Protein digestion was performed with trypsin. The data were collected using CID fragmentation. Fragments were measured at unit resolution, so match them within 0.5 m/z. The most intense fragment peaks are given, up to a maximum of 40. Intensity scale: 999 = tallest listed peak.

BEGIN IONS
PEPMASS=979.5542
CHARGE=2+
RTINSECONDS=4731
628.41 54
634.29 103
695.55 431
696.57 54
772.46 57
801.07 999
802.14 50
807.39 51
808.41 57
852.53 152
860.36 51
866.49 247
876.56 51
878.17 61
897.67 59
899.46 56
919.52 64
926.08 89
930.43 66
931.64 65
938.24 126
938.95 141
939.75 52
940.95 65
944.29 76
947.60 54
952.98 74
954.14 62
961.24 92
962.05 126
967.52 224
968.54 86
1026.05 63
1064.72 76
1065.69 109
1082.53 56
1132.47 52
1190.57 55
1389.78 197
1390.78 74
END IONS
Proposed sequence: ILMPNPPIDPELPAISIK
Est. probability: 0.90
Cleavages seen: 6 of 17; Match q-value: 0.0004; Precursor neutral mass: 1957.094 Da; Order not fixed by the main ion series: P4-N5, P6-I8, P10-L12, P13-K18
Explained peaks:
628.41	y6
695.55	y13++
801.07	y15++
852.53	y8-H2O
866.49	y16++
876.56	b8
967.52	y9
968.54	y9 iso1
1064.72	y10-H2O
1065.69	y10-NH3
1082.53	y10
1389.78	y13
1390.78	y13 iso1